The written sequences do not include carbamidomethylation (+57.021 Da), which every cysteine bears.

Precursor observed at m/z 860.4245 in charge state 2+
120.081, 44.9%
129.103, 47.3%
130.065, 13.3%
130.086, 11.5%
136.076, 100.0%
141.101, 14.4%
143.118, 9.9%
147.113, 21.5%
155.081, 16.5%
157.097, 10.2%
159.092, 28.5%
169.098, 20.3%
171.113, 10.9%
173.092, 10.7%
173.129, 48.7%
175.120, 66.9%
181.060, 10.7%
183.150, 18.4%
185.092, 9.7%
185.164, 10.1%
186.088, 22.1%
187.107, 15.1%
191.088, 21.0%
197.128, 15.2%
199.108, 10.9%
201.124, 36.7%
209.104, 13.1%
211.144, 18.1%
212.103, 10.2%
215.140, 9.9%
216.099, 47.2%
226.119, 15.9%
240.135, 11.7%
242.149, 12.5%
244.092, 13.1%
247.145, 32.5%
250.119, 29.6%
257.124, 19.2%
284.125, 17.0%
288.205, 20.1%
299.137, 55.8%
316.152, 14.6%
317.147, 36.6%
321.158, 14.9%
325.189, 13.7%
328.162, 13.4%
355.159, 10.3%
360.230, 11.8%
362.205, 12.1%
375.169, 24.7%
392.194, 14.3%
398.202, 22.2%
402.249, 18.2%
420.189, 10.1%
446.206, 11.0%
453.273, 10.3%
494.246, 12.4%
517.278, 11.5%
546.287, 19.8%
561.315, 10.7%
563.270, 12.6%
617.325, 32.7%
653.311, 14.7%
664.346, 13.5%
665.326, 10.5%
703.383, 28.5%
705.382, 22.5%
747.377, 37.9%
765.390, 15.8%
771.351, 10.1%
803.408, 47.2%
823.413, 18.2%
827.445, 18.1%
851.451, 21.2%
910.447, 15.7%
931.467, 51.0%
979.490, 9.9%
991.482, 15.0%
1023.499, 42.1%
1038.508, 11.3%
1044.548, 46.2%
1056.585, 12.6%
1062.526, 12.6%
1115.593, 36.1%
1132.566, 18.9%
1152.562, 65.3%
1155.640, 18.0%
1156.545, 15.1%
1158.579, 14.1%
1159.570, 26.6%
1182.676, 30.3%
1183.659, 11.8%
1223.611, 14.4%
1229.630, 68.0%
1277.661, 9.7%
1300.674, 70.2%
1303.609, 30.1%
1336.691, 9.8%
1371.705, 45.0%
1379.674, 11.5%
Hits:
* GGAYAANALQWAEEIR	0.99
Elemental formula: C76H114N22O24
Calculated monoisotopic mass: 1718.8376 Da
Error: -1.9 ppm
Share of listed intensity explained: 33%
Bonds covered: 13 of 15
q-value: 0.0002
Protein: NAD(P)H azoreductase (azoB3, A0ABY3Z1D2)
Protein positions: 134-149
Measured neutral mass: 1718.834 Da
Order taken from the database: G1-A3
Ions assigned:
imm Y 136.076
imm W 159.092
y1 175.120
b3 186.088
AAN internal 257.124
y2 288.205
AANA internal 328.162
a5 392.194
b5 420.189
y4 546.287
y5 617.325
y6 803.408
y15-17^2+ 823.413
y7 931.467
y8 1044.548
y9 1115.593
y10 1229.630
y11 1300.674
b13 1303.609
y12 1371.705

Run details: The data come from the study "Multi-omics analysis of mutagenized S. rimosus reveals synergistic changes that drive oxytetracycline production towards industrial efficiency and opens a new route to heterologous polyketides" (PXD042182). Sampled organism(s): Streptomyces rimosus subsp. rimosus. Conditions of this sample: material: cells. Proteolysis was carried out with trypsin. Acquisition instrument: Q Exactive HF. Note that fragments of known charge are reported as if singly charged.